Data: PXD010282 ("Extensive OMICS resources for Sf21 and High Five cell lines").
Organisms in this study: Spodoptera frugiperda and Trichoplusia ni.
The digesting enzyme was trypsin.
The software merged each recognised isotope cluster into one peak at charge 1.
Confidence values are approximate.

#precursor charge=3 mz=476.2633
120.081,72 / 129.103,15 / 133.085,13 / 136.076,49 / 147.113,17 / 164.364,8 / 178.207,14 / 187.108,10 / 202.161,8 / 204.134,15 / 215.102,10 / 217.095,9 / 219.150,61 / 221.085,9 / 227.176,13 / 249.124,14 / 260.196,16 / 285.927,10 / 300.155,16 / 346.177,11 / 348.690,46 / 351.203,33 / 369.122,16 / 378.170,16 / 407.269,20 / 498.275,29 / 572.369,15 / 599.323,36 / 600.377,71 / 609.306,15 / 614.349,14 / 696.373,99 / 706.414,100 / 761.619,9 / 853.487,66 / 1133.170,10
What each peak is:
mz,ion
147.113,y1 +K
204.134,y2 +G
351.203,y3 +F
498.275,y4 +F
599.323,y5 +T
696.373,y6 +P
348.690,y6++
600.377,b6
129.103,y1-H2O
187.108,y2-NH3
249.124,internal-TF
346.177,internal-PTF
120.081,imm(F)
Rank 1: KLTSLGMPTFFGK (almost certain)
Modified residues: none
Precursor error: -0.7 ppm
Protein: non-specific serine/threonine protein kinase (LOC113497658, A0A7E5VXX4)
Residues: 105-117
Observed mass: 1425.768 Da